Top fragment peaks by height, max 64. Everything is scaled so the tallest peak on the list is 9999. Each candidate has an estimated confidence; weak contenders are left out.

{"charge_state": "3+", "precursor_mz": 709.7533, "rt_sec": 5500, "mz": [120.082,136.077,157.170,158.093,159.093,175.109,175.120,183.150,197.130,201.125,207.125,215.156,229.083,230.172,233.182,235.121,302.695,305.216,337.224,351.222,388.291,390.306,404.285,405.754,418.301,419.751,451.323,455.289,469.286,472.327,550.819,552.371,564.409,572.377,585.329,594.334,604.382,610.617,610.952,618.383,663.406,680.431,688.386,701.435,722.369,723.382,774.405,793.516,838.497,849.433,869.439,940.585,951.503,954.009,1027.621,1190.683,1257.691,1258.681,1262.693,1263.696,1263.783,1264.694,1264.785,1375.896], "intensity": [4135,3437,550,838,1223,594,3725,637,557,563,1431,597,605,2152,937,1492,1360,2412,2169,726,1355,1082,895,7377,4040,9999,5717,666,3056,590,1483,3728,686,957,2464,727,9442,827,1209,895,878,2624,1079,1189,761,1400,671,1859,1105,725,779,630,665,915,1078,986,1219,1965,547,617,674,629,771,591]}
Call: (tmtpro)-IWPHVYSFLQTK(tmtpro) [99%]
Chemical formula: C91[13C]14H157N19[15N]4O23 | Calculated monoisotopic mass: 2126.2174 Da | Mass error: +9.7 ppm | Cleavages seen: 11 of 11 | Source protein: GTP:AMP phosphotransferase AK3, mitochondrial (Ak3, Q9WTP7) | Location: 204-215
Labelled peaks:
419.751 → b4²⁺
604.382 → b2
451.323 → y1
120.082 → imm F
418.301 → b1
552.371 → y2
136.077 → imm Y
469.286 → b5²⁺
680.431 → y3
585.329 → b7-H2O²⁺
305.216 → whole tag
793.516 → y4
235.121 → int(PH)
550.819 → b6²⁺
207.125 → int(PH-CO)
159.093 → imm W
701.435 → b3
838.497 → b4
390.306 → a1
1027.621 → y6
1190.683 → y7
663.406 → y3-NH3
594.334 → b7²⁺
940.585 → y5

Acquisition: Sample from Mus musculus. The sample: run type: fraction series; material: cerebellum; fraction: 64. Proteins were digested with trypsin. Instrument and fragmentation method: Orbitrap Exploris 480, HCD.